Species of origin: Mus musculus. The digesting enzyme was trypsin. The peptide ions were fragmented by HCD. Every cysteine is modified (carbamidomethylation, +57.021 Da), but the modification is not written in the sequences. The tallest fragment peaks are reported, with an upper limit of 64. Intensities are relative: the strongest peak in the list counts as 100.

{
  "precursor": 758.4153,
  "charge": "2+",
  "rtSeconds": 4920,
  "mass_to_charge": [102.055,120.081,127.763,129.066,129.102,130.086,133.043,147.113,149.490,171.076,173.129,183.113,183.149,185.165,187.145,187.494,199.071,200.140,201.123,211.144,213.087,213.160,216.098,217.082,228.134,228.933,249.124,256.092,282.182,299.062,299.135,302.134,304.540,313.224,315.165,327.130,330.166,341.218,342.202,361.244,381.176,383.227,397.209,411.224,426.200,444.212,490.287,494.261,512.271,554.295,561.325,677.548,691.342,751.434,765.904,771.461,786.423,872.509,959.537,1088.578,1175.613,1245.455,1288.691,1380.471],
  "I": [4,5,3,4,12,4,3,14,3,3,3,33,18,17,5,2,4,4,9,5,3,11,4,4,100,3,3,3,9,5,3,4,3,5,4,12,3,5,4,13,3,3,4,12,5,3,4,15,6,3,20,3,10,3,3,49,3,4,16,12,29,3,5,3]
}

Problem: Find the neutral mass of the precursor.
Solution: With 1.00728 as the proton mass, (m/z − 1.00728) × 2 = 1514.816 Da.

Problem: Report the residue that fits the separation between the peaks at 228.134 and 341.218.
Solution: gap=113.084; residue=leucine or isoleucine (L/I); residue mass=113.084

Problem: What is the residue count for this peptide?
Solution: Number of residues: 15.

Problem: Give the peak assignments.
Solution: 147.113: y1+ +K, 361.244: y3+ +TI, 490.287: y4+ +E, 561.325: y5+ +A, 771.461: y7+ +PI, 872.509: y8+ +T, 959.537: y9+ +S, 1088.578: y10+ +E, 1175.613: y11+ +S, 1288.691: y12+ +I, 129.066: b2+ +GA, 228.134: b3+ +V, 341.218: b4+ +I, 129.102: y1-H2O+, 130.086: y1-NH3+, 200.140: a3+, 313.224: a4+, 173.129: int. IS-CO, 183.113: int. IS-H2O, 183.149: int. PI-CO, 185.165: int. VI-CO, 199.071: int. SE-H2O, 201.123: int. IS, 211.144: int. PI, 213.160: int. VI, 217.082: int. SE, 282.182: int. PIA, 302.134: int. AET, 330.166: int. ISE, 383.227: int. TPIA, 411.224: int. PIAE, 512.271: int. PIAET, 102.055: immonium E

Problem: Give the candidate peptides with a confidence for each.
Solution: GAVISESTPIAETIK - secure, 99%

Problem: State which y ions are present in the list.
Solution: y1, y3, y4, y5, y7, y8, y9, y10, y11 and y12.

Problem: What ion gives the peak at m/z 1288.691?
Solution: Peak m/z 1288.691 -> y12+: the last 12 residues (ISESTPIAETIK), charge 1+.

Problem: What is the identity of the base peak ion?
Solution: You are looking at b3+ at m/z 228.134, which corresponds to the first 3 residues (GAV), charge 1+.

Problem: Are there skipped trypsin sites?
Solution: Missed sites: 0.